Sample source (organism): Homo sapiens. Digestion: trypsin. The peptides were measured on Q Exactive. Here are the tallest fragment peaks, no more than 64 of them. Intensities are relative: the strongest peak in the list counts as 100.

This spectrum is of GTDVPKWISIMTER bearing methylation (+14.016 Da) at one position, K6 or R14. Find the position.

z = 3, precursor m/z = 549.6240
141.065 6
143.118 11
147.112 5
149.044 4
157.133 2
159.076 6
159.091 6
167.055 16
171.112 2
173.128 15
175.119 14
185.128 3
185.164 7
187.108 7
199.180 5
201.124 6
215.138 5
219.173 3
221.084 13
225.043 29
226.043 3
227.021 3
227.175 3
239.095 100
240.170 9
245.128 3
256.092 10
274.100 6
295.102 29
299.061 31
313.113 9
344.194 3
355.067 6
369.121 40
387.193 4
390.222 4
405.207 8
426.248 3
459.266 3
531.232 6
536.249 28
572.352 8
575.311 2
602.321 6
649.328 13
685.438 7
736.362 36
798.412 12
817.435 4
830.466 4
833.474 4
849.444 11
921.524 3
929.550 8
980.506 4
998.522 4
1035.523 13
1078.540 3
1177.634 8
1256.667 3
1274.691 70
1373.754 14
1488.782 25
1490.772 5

The modification sits at K6, so the peptide is GTDVPK[Methyl]WISIMTER. What is seen for y1 at 175.119, y4 at 536.249 and y6 at 736.362 fits K6 and does not fit R14.

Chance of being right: 90%
Peaks accounted for:
m/z 1274.691: y10
m/z 736.362: y6
m/z 536.249: y4
m/z 1488.782: y12
m/z 173.128: int(IS-28)
m/z 1373.754: y11
m/z 175.119: y1
m/z 1035.523: y8
m/z 649.328: y5
m/z 798.412: b7
m/z 849.444: y7
m/z 256.092: b3-18
m/z 240.170: int(PK[Methyl])
m/z 405.207: y3
m/z 1177.634: y9
m/z 201.124: int(IS)
m/z 159.076: b2
m/z 274.100: b3
m/z 141.065: b2-18
m/z 159.091: immonium W
m/z 387.193: y3-18
m/z 980.506: b9-18
m/z 998.522: b9
m/z 245.128: int(IM)
m/z 1256.667: y10-18
m/z 426.248: int(PK[Methyl]W)